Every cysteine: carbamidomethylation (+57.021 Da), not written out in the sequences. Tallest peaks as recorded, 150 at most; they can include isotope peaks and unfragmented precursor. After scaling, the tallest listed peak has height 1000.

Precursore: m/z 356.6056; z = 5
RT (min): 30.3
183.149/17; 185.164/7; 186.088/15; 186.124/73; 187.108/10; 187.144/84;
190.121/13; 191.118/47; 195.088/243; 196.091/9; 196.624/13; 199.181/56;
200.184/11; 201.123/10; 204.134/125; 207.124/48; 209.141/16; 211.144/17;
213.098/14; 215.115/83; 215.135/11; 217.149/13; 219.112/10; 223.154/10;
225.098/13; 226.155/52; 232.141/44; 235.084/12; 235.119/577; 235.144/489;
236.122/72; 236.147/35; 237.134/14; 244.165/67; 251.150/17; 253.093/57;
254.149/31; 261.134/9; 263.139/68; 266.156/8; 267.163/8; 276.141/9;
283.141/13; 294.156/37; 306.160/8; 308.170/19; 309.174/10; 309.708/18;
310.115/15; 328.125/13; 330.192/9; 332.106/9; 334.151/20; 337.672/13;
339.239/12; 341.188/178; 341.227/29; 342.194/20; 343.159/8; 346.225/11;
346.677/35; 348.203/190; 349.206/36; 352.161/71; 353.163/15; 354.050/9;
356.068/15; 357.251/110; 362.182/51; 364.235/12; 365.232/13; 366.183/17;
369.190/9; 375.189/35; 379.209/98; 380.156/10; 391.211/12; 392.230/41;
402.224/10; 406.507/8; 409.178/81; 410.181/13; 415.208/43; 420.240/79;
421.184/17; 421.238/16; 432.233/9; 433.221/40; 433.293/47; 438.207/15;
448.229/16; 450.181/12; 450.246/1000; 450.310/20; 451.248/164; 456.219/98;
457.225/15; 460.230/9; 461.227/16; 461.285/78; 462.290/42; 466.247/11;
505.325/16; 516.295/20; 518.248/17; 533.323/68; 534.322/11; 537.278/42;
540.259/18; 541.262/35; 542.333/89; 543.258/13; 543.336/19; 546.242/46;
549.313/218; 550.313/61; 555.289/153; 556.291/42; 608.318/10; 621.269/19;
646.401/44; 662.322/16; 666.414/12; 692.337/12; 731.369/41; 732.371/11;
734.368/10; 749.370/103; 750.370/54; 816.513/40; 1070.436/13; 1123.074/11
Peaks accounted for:
ion	m/z
PHL internal	348.203
y(3)	341.188
y(5)	555.289
y(2)	204.134
y(7)	749.370
y(4)	456.219
b(4)	420.240
PHLI internal	461.285
b(2)	186.124
HVD internal	352.161
b(5)	533.323
y(7) M+1	750.370
b(6)	646.401
y(5) M+1	556.291
y(5)-18	537.278
PHLI internal M+1	462.290
y(7)-18	731.369
b(8)	816.513
GHV internal	294.156
PHL internal M+1	349.206
y(6)^2	346.677
y(7)^2	375.189
y(3) M+1	342.194
b(5)-17	516.295
IGH internal	308.170
y(7)-18^2	366.183
a(5)	505.325
DHG internal	310.115
y(4) M+1	457.225
y(4)-18	438.207
HVD internal M+1	353.163
y(6)-18^2	337.672
HLI internal	364.235
y(6)	692.337
b(5) M+1	534.322
y(7)-18 M+1	732.371
b(4)-18	402.224
y(2)-17	187.108
b(5)^2	267.163
Peptide call: GKPHLIIGTIGHVDHGK
P(correct): 0.99
Runners-up: n/a
Calculated monoisotopic mass: 1777.9951 Da; Precursor mass error: -2.0 ppm; Bonds covered: 11 of 16; Protein: Elongation factor Tu (LMXM_18_0740, E9ARL1); Residues: 20-36; Taxon: Leishmania mexicana; Observed mass: 1777.992 Da; Residues the ladder does not order: G1-K2, P3-H4, I7-G8, T9-I10, G16-K17

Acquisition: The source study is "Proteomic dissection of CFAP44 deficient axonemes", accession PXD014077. The sample derives from Leishmania mexicana MHOM/GT/2001/U1103. Conditions of this sample: strain: MHOM/GT/2001/U1103 Cas9 T7; material: flagellar skeletons (axonemes) of promastigotes; genotype: parental (Cas9 T7); extract: detergent- and salt-insoluble flagellar skeleton fraction. The digestion used trypsin. Data were collected with HCD fragmentation on Q Exactive.